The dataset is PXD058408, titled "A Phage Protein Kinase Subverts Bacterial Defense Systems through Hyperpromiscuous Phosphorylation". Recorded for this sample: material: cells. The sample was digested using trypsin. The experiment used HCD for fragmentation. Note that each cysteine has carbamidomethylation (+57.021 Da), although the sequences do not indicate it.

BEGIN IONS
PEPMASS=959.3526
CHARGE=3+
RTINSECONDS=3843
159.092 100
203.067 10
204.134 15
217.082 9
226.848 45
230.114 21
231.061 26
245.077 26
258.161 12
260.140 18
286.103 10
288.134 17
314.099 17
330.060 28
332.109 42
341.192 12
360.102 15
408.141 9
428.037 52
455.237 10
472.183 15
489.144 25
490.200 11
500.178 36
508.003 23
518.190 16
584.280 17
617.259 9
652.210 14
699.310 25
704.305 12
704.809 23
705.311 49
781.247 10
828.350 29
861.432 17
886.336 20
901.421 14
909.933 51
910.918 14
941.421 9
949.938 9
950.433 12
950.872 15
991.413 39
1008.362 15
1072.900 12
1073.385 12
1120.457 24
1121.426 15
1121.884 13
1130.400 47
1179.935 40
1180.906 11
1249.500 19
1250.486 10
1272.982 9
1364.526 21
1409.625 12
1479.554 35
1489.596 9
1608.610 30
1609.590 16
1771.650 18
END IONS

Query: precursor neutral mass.
From (m/z − 1.00728) × 3 we get 2875.036 Da.

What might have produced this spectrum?
DDTWVDEDEYEDDEEYEDENHGK
Match confidence: 0.99

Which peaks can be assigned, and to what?
ion	m/z
immonium W	159.09
a2+	203.07
y2+	204.13
DT internal	217.08
b2+	231.06
DE internal	245.08
TW-CO internal	260.14
TW internal	288.13
b3-H2O+	314.10
b3+	332.11
y3+	341.19
DED internal	360.10
DEY internal	408.14
y4+	455.24
DEDE internal	489.14
b4-H2O+	500.18
b4+	518.19
y5+	584.28
b5+	617.26
y6+	699.31
y7+	828.35
y14++	886.34
y8+	991.41
y16++	1008.36
y17++	1072.90
y9+	1120.46
y18-NH3++	1121.88
y18++	1130.40
y19++	1179.94
y10+	1249.50
y20++	1272.98
y11+	1364.53
y12+	1479.55
y13+	1608.61
y14+	1771.65

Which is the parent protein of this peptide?
DNA translocase FtsK (ftsK, Q8X5H9), residues 208 to 230.

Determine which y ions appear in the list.
y2, y3, y4, y5, y6, y7, y8, y9, y10, y11, y12, y13, y14, y16, y17, y18, y19 and y20.